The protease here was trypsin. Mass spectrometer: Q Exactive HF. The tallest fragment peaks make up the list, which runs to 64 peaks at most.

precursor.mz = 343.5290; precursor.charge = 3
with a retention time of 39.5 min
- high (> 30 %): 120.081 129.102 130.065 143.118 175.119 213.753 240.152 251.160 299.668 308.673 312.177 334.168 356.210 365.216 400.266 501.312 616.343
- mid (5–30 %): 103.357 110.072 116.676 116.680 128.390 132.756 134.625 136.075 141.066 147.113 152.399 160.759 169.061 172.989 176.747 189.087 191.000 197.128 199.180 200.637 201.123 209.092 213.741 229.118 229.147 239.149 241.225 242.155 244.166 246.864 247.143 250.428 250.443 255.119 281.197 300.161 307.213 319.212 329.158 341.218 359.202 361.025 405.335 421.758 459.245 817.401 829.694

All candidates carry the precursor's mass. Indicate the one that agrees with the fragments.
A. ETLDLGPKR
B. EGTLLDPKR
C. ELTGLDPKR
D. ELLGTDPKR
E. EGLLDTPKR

E fits best. b and y ions matched: 4 for A, 4 for B, 3 for C, 5 for D and 9 for E.

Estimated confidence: 99%
Identified fragments: y6 2+ (365.216), y1 (175.119), y3 (400.266), y5 (616.343), y6-H2O 2+ (356.210), y4 2+ (251.160), y4 (501.312), y5 2+ (308.673), y5-H2O 2+ (299.668), b2-H2O (169.061), y4-H2O 2+ (242.155), y3 2+ (200.637), y7 2+ (421.758)